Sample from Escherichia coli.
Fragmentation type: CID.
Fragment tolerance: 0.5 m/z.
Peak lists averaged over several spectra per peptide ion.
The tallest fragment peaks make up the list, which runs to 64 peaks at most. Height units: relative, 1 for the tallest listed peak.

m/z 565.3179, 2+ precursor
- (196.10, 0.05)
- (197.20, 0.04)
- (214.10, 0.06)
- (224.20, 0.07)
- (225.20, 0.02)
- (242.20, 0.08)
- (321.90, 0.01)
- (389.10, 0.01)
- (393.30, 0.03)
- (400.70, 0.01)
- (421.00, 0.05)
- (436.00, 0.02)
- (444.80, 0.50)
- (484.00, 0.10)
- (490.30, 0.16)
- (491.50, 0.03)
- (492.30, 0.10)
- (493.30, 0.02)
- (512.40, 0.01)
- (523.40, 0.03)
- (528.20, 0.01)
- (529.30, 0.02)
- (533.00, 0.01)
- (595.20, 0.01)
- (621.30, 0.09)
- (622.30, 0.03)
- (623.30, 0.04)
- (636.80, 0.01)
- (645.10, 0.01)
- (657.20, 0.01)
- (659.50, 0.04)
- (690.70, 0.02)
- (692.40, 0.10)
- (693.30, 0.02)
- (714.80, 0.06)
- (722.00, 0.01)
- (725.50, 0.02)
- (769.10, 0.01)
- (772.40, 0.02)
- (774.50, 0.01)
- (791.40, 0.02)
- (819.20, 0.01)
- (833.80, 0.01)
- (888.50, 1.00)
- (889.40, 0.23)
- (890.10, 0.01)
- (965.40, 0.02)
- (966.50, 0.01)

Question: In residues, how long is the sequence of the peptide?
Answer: Peptide length = 10 residues.

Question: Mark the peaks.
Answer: 490.30 y4, 621.30 y5 +M, 692.40 y6 +A, 791.40 y7 +V, 888.50 y8 +P, 444.80 y8(2+), 242.20 b2 +QI, 224.20 b2-18, 492.30 b5-17, 623.30 b6-17, 214.10 a2, 493.30 b5-17 iso1, 693.30 y6 iso1, 889.40 y8 iso1

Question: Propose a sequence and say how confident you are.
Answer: QIPVAMTLEK
How sure: 0.99